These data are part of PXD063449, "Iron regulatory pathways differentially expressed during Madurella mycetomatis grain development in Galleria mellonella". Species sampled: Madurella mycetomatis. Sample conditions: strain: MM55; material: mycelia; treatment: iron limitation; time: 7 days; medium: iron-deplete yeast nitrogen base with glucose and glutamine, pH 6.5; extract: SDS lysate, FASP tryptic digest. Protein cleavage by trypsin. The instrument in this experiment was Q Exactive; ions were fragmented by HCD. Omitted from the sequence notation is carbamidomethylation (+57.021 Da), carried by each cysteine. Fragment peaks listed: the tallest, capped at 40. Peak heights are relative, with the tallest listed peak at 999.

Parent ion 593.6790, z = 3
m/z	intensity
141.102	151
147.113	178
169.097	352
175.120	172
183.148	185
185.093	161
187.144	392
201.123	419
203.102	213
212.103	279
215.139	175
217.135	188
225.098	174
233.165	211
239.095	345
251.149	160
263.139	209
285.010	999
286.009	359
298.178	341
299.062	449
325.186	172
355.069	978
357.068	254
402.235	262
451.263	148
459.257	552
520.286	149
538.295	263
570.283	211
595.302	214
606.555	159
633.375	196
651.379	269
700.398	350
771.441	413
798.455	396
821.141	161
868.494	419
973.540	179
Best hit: SLIHSLFLPALQGPGTK, probability 99%
Modifications: none
Elemental formula: C83H135N21O22
Theoretical neutral mass: 1778.0091 Da
Precursor mass error: +3.4 ppm
Explained intensity: 40%
Cleavages seen: 11 of 16
Source protein: Tryptophan--tRNA ligase, cytoplasmic (MMYC01_203168, A0A175W1R1)
Position in protein: 288-304
Specificity: one end was not made by the enzyme
Order not shown by the fragments: S1-L2, I3-H4, L11-Q12, P14-T16
Matched peaks: 147.113 is y1, 201.123 is b2, 212.103 is int(GPG), 217.135 is b4-H2O²⁺, 402.235 is y4, 451.263 is b4, 459.257 is y5, 520.286 is b5-H2O, 538.295 is b5, 570.283 is y6-NH3, 633.375 is b6-H2O, 651.379 is b6, 700.398 is y7, 771.441 is y8, 798.455 is b7, 868.494 is y9